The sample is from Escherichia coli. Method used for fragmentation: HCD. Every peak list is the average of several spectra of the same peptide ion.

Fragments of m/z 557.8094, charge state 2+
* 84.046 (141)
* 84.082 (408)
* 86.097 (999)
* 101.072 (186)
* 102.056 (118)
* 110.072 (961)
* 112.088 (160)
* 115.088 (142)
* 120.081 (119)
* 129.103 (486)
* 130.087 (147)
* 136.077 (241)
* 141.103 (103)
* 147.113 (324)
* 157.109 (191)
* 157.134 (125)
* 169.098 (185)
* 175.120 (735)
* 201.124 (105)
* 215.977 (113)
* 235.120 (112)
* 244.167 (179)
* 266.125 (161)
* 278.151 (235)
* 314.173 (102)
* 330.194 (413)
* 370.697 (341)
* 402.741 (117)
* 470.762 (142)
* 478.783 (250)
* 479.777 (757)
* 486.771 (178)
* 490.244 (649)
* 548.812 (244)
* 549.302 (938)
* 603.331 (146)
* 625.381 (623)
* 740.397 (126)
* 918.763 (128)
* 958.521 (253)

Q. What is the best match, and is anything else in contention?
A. RFADIHLSR
P(correct): 0.98
Runners-up: nothing close

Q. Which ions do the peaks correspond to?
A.
| m/z | ion |
|---|---|
| 86.097 | imm L/I |
| 110.072 | imm H |
| 112.088 | imm R-NH3 |
| 120.081 | imm F |
| 157.109 | y1-H2O |
| 175.120 | y1 |
| 201.124 | internal LS |
| 370.697 | b6++ |
| 470.762 | b8++ |
| 479.777 | y8++ |
| 490.244 | b4 |
| 548.812 | parent-H2O++ |
| 549.302 | parent-NH3++ |
| 603.331 | b5 |
| 625.381 | y5 |
| 740.397 | b6 |
| 958.521 | y8 |